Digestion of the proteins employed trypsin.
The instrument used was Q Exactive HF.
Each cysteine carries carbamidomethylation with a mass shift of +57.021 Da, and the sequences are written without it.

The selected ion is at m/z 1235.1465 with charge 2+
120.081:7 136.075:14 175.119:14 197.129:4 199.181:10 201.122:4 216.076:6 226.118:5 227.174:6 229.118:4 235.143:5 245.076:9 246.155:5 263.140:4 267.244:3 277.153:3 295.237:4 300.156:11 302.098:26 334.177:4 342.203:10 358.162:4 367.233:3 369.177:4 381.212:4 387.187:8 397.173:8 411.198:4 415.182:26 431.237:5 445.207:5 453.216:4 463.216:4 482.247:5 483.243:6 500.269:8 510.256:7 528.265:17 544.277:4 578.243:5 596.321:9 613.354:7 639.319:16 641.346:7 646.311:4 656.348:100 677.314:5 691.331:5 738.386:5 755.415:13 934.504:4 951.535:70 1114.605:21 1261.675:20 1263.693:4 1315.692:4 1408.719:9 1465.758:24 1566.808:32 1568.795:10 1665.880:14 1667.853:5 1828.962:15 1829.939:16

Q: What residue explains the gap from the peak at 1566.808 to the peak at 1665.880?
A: For a gap of 99.072, the match is valine (V), with residue mass 99.068.

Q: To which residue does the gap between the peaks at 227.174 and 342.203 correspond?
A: The gap equals 115.029 and corresponds to aspartate (D), which has a residue mass of 115.027.

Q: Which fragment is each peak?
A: 120.081 immonium F; 136.075 immonium Y; 175.119 y1; 197.129 int(PV); 199.181 a2; 201.122 int(VT); 226.118 int(PQ); 227.174 b2; 229.118 int(LD); 235.143 int(YV-28); 245.076 int(DE); 246.155 y2; 263.140 int(YV); 277.153 int(IY); 300.156 int(EGI); 302.098 int(DEG); 334.177 int(GIY); 342.203 b3; 358.162 int(LDE); 411.198 int(PQGQ); 415.182 int(LDEG); 431.237 y4; 453.216 int(TGFF); 463.216 int(EGIY); 500.269 a5; 510.256 b5-18; 528.265 b5; 613.354 a6; 639.319 y6-17; 641.346 b6; 656.348 y6; 738.386 y7-17; 755.415 y7; 934.504 y9-17; 951.535 y9; 1114.605 y10; 1261.675 y11; 1408.719 y12; 1465.758 y13; 1566.808 y14; 1665.880 y15; 1828.962 y16

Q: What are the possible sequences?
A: LLDEGIYVTGFFYPVVPQGQAR (secure, 99%)